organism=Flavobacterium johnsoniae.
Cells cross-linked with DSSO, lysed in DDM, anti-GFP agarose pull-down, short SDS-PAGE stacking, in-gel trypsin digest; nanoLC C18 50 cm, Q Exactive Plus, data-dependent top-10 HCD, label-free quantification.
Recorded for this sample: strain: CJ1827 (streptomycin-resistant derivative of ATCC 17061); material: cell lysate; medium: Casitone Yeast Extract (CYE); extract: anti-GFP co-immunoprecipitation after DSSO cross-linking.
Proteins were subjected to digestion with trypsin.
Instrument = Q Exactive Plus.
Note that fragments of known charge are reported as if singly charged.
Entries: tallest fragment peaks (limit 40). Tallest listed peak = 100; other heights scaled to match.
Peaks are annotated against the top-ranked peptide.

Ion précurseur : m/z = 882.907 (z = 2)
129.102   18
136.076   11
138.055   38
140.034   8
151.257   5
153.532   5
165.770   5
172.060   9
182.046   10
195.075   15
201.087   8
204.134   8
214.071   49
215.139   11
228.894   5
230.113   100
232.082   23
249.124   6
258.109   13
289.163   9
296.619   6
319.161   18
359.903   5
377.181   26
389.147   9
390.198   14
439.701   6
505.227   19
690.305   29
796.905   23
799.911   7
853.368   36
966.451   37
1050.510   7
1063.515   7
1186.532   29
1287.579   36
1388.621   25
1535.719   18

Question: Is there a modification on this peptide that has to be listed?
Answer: Yes, the following: deamidation on N14.

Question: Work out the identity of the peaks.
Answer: 129.102: y1-H2O | 136.076: Y immonium | 204.134: y2 | 230.113: b2 | 249.124: internal FT | 319.161: y3 | 377.181: b3 | 390.198: y4 | 505.227: y5 | 690.305: y7 | 853.368: y8 | 966.451: y9 | 1186.532: y11 | 1287.579: y12 | 1388.621: y13 | 1535.719: y14

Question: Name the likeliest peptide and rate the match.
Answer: TQFTTGYIYGQDAN(deam)GK (firm)